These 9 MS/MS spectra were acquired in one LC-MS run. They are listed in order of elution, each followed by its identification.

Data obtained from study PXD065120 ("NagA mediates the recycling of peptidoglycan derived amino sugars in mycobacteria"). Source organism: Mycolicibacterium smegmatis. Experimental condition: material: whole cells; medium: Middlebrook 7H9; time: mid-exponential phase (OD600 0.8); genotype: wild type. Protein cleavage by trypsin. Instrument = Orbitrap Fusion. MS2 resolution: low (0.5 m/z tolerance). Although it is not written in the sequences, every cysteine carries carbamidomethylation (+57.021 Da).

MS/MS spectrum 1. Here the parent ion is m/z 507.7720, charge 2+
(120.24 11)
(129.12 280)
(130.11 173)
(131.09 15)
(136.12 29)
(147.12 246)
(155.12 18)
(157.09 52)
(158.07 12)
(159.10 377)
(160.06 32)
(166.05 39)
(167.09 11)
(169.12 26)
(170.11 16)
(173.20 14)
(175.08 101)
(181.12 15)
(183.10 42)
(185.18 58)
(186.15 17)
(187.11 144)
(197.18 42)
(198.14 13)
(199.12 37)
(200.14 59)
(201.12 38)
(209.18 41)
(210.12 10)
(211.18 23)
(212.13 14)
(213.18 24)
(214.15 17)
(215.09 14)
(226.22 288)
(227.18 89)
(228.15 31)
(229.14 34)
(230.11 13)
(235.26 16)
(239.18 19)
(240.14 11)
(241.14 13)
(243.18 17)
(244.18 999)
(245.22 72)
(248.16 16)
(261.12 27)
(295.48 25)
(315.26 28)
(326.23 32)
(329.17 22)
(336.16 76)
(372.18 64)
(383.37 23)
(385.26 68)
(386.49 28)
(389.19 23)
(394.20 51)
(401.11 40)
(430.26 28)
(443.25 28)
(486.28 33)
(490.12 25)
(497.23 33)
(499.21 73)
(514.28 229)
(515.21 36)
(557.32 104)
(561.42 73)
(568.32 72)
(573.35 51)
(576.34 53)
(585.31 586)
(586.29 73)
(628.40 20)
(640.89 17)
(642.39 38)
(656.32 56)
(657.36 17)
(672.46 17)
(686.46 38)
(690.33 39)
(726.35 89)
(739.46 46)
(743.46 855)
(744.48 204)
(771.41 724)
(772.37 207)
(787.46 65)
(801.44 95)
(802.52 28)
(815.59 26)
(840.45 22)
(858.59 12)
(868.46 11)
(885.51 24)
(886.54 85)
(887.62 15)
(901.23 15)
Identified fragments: {"147.12": "y1", "244.18": "y2", "430.26": "y3", "385.26": "b3", "514.28": "b4", "585.31": "b5", "771.41": "b6", "226.22": "y2-H2O", "497.23": "b4-NH3", "568.32": "b5-NH3", "486.28": "a4", "557.32": "a5", "129.12": "a1 or y1-H2O", "159.10": "imm(W)", "515.21": "b4 isotope", "586.29": "b5 isotope", "772.37": "b6 isotope"}
Assignment: RVEEAWPK
Posterior probability: 99%

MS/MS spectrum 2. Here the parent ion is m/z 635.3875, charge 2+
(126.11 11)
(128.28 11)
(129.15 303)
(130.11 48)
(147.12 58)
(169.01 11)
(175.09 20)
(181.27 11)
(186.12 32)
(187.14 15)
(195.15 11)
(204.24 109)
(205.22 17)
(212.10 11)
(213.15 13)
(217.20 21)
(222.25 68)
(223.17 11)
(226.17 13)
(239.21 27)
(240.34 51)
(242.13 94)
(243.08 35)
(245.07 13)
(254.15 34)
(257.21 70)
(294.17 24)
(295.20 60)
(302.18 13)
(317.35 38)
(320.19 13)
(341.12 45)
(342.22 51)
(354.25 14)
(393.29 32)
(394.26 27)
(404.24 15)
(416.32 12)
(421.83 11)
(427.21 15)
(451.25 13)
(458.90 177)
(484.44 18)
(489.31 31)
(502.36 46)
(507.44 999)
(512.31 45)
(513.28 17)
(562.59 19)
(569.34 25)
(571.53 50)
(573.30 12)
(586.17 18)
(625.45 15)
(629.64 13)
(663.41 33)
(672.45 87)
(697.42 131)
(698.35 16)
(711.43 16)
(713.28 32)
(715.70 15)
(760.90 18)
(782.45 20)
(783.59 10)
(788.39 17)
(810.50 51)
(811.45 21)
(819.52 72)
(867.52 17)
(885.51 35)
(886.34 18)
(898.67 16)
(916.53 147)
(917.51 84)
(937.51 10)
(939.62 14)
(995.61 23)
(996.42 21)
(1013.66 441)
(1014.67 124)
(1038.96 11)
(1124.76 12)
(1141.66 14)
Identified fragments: {"147.12": "y1", "204.24": "y2", "317.35": "y3", "502.36": "y5", "672.45": "y7", "819.52": "y8", "916.53": "y9", "458.90": "y9 2+", "1013.66": "y10", "507.44": "y10 2+", "571.53": "y11 2+", "257.21": "b2", "129.15": "y1-H2O", "186.12": "y2-H2O", "995.61": "y10-H2O", "239.21": "b2-H2O", "240.34": "b2-NH3", "917.51": "y9 isotope", "1014.67": "y10 isotope"}
Assignment: KKPPFGIGQIGK
Posterior probability: 99%

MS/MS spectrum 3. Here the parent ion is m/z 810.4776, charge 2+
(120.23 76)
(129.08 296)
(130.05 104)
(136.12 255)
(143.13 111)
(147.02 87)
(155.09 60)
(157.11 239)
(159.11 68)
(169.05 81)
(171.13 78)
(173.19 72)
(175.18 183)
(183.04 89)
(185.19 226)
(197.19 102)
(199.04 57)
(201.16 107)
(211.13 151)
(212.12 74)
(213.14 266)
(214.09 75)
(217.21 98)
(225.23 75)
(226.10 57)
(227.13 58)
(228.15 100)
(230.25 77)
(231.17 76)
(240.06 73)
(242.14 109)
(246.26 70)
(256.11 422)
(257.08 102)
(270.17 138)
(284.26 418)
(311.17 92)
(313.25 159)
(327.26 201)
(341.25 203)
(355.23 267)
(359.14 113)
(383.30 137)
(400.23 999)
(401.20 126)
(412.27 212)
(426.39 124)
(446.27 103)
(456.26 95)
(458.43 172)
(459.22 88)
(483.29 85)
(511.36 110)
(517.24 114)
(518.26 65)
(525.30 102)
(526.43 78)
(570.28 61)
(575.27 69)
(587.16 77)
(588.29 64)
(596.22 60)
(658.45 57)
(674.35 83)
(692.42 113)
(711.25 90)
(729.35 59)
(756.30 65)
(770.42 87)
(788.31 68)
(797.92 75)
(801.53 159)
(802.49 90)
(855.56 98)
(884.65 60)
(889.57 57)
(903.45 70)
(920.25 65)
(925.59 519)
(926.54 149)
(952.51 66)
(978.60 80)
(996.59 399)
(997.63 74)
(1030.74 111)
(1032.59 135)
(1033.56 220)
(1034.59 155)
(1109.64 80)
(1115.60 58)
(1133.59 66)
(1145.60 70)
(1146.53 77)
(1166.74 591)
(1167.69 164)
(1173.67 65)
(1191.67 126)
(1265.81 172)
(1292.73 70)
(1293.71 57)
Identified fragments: {"175.18": "y1", "400.23": "y3", "729.35": "y6", "925.59": "y8", "996.59": "y9", "1109.64": "y10", "1166.74": "y11", "1265.81": "y12", "213.14": "b2", "284.26": "b3", "355.23": "b4", "511.36": "b6", "157.11": "y1-H2O", "383.30": "y3-NH3", "978.60": "y9-H2O", "185.19": "a2", "256.11": "a3", "327.26": "a4", "426.39": "a5", "483.29": "a6", "801.53": "parent-H2O 2+", "401.20": "y3 isotope", "926.54": "y8 isotope", "997.63": "y9 isotope", "1167.69": "y11 isotope"}
Assignment: VLAAVGIAPVTLDPQR
Posterior probability: 99%

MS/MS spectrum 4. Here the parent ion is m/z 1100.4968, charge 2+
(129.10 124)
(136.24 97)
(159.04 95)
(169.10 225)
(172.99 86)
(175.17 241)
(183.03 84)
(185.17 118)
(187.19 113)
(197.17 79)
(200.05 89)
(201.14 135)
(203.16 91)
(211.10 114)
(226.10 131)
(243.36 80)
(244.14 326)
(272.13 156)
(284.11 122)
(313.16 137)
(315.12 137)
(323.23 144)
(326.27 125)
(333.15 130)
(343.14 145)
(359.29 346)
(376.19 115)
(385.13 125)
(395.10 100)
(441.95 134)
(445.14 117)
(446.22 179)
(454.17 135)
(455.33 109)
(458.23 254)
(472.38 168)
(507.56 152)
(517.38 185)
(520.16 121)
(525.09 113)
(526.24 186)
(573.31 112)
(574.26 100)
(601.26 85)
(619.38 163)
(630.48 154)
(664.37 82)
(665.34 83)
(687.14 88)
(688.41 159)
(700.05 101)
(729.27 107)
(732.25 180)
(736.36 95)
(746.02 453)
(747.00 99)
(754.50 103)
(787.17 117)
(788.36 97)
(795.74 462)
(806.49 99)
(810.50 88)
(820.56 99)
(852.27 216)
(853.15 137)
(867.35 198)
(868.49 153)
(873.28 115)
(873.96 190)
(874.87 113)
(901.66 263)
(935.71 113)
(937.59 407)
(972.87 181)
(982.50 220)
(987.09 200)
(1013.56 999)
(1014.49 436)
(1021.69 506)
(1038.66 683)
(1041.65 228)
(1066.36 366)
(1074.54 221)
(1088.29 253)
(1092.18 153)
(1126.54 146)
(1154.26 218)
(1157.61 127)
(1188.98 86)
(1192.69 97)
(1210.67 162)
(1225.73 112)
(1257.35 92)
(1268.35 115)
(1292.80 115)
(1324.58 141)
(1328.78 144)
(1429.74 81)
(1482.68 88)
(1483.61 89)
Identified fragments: {"175.17": "y1", "272.13": "y2", "359.29": "y3", "458.23": "y4", "573.31": "y5", "867.35": "y7", "982.50": "y8", "1324.58": "y11", "1482.68": "y13", "244.14": "b3", "343.14": "b4", "472.38": "b5", "619.38": "b6", "226.10": "b3-H2O", "454.17": "b5-H2O", "601.26": "b6-H2O", "315.12": "a4", "136.24": "imm(Y)", "1483.61": "y13 isotope"}
Assignment: GGEVEFVSADQVDYMDVSPR
Posterior probability: 99%

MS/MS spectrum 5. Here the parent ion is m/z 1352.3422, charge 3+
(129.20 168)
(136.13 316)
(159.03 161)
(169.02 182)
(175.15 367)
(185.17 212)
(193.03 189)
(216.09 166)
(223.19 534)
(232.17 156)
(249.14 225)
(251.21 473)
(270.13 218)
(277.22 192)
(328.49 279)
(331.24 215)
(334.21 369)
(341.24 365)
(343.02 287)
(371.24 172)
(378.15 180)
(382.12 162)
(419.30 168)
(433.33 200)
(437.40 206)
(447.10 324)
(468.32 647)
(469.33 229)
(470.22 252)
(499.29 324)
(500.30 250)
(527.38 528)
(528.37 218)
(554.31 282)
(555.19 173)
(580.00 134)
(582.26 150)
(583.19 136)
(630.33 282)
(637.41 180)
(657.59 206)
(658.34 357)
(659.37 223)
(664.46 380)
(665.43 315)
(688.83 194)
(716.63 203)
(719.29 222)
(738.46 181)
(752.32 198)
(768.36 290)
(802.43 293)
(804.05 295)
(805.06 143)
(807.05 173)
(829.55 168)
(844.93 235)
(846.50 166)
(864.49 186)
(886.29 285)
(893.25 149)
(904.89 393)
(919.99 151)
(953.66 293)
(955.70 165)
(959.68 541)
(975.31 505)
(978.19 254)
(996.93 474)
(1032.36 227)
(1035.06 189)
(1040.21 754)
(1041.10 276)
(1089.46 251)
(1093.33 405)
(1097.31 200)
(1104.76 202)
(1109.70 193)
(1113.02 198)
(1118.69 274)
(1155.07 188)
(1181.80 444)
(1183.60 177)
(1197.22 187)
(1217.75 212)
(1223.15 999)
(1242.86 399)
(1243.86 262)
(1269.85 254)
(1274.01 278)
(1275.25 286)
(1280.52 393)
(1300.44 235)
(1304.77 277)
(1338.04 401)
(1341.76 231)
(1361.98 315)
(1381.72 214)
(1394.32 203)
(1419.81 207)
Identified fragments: {"331.24": "y3", "468.32": "y4", "664.46": "y6", "955.70": "y9", "1181.80": "y11", "1381.72": "y13", "277.22": "b2", "527.38": "b4", "658.34": "b5", "1338.04": "b23 2+", "249.14": "a2", "630.33": "a5", "136.13": "imm(Y)", "469.33": "y4 isotope", "528.37": "b4 isotope"}
Assignment: YLLHMGQSGIGLPDESYFRDEQHAEILAGYPVHIAK
Posterior probability: 90%

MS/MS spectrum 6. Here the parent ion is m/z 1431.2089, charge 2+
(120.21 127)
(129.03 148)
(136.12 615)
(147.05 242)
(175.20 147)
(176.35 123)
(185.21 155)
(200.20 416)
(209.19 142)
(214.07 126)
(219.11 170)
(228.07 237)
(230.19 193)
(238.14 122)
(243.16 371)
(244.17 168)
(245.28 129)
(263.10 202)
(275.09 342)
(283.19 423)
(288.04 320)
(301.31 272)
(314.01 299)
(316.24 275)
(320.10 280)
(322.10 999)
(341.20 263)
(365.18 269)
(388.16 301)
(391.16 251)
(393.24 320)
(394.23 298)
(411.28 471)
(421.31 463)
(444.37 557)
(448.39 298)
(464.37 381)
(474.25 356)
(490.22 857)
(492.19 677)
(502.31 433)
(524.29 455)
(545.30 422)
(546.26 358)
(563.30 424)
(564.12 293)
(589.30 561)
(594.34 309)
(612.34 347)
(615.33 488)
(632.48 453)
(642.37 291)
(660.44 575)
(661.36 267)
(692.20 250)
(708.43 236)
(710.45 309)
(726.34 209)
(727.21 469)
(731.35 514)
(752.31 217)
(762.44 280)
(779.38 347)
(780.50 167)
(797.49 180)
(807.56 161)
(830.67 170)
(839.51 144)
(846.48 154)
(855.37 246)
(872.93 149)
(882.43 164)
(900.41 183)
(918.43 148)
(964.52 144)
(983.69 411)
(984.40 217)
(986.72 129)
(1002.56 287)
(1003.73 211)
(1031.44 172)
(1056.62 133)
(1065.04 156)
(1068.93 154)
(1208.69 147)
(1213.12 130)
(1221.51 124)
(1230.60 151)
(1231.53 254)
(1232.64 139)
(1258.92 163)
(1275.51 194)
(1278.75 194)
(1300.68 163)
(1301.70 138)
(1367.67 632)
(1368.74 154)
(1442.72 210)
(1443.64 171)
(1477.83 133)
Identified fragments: {"147.05": "y1", "612.34": "y6", "726.34": "y7", "855.37": "y8", "1002.56": "y9", "1230.60": "y11", "1442.72": "y13", "983.69": "y18 2+", "322.10": "b3", "421.31": "b4", "492.19": "b5", "563.30": "b6", "710.45": "b7", "797.49": "b8", "129.03": "y1-H2O", "708.43": "y7-H2O", "984.40": "y9-H2O", "474.25": "b5-H2O", "545.30": "b6-H2O", "692.20": "b7-H2O", "779.38": "b8-H2O", "393.24": "a4", "120.21": "imm(F)", "136.12": "imm(Y)", "780.50": "b8-H2O isotope", "1003.73": "y9 isotope", "1443.64": "y13 isotope"}
Assignment: TGYVAAFSVPANQLPDEVFENAHSGIK
Posterior probability: 99%

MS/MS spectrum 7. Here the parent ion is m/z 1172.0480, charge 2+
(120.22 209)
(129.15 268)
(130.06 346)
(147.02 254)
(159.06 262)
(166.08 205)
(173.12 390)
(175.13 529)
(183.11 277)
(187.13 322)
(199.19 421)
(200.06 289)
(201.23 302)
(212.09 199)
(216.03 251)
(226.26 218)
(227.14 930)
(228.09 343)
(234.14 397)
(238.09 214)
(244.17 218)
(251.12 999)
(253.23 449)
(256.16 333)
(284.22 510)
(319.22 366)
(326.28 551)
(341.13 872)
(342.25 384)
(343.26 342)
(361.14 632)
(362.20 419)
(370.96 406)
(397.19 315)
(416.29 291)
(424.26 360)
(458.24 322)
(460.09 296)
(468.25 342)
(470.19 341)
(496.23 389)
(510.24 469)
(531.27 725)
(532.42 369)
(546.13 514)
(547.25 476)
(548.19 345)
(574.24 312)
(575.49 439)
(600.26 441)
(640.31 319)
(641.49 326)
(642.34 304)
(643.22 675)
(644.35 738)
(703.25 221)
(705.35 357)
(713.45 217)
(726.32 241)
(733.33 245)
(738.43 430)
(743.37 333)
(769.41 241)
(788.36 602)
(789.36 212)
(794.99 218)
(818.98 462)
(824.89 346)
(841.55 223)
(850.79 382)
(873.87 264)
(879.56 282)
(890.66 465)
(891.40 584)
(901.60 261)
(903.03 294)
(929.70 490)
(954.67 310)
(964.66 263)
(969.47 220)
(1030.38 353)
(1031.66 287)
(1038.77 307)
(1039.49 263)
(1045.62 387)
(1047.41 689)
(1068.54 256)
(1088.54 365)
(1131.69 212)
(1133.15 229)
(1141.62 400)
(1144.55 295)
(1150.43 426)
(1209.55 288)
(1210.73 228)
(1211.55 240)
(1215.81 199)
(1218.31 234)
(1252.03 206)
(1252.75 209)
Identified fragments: {"175.13": "y1", "361.14": "y3", "733.33": "y7", "1209.55": "y11", "726.32": "y13 2+", "251.12": "b2", "738.43": "b6", "841.55": "b15 2+", "574.24": "b5-NH3", "120.22": "imm(F)", "1210.73": "y11 isotope"}
Assignment: LHPQDFGPIETLFDADADGER
Posterior probability: 99%

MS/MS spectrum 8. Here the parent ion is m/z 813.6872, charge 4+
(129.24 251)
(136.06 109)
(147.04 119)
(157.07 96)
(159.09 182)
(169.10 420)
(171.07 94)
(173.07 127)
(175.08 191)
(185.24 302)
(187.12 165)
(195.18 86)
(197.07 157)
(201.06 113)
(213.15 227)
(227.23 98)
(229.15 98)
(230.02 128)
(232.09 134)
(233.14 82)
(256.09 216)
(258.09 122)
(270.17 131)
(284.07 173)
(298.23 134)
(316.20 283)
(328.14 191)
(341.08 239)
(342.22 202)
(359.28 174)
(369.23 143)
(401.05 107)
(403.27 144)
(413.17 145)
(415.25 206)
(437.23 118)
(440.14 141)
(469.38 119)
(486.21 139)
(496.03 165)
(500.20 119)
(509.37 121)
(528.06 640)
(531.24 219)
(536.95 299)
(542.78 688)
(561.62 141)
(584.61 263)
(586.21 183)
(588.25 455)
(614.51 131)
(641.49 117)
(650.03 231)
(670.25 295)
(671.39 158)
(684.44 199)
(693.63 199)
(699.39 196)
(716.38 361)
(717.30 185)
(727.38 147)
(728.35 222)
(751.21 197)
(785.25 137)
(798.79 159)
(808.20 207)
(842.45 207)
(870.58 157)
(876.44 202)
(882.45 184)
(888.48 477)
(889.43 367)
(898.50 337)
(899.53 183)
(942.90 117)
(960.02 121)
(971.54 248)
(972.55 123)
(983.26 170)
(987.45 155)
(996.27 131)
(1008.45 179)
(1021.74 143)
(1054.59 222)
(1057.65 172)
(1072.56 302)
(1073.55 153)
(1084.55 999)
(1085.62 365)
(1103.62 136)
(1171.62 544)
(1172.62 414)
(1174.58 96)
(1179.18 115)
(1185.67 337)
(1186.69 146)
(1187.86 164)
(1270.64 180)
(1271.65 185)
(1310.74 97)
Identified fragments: {"175.08": "y1", "359.28": "y3", "531.24": "y5", "588.25": "y6", "716.38": "y7", "888.48": "y9", "987.45": "y10", "1084.55": "y11", "542.78": "y11 2+", "1171.62": "y12", "1270.64": "y13", "876.44": "y18 2+", "403.27": "b3", "727.38": "b6", "842.45": "b7", "971.54": "b8", "1072.56": "b9", "536.95": "b9 2+", "1185.67": "b10", "650.03": "b11 2+", "693.63": "b12 2+", "229.15": "y2-NH3", "1054.59": "b9-H2O", "717.30": "y7 isotope", "972.55": "b8 isotope", "1073.55": "b9 isotope", "1085.62": "y11 isotope", "1172.62": "y12 isotope", "1186.69": "b10 isotope"}
Assignment: VRFPNLDETLISDLVLGVVSPVGDQGGDIAR
Posterior probability: 99%

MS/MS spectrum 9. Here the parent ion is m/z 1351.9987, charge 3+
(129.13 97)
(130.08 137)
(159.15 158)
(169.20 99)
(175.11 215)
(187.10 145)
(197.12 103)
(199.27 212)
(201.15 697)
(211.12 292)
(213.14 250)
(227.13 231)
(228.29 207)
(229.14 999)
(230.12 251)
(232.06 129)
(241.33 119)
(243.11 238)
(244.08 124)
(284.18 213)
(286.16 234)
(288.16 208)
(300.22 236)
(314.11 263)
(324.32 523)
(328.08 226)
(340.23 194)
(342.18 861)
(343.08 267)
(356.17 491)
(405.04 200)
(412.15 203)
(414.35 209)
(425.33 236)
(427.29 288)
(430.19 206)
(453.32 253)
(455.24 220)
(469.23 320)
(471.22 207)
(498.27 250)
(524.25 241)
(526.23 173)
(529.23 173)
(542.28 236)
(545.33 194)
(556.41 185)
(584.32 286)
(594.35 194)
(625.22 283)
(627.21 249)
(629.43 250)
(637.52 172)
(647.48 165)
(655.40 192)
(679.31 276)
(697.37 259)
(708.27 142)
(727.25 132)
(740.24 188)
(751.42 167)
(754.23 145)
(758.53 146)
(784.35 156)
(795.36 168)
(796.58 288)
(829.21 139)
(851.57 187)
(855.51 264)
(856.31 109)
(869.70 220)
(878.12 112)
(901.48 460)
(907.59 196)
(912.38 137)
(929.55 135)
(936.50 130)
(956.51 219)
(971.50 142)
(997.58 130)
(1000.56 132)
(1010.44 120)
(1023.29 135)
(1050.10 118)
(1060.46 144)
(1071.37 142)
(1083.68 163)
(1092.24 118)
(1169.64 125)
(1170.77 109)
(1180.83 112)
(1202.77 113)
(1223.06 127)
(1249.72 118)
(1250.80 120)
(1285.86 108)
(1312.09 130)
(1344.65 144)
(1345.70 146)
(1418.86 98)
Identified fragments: {"175.11": "y1", "405.04": "y3", "647.48": "y5", "855.51": "y7", "956.51": "y8", "1344.65": "y11", "901.48": "y15 2+", "1202.77": "y21 2+", "229.14": "b2", "342.18": "b3", "455.24": "b4", "584.32": "b5", "655.40": "b6", "1312.09": "b24 2+", "286.16": "y2-H2O", "211.12": "b2-H2O", "201.15": "a2", "324.32": "y5 2+ or b3-H2O", "159.15": "imm(W)", "1345.70": "y11 isotope"}
Assignment: EVLIEASPEEILDVIADVESTPSWSPQYTHAEITER
Posterior probability: 90%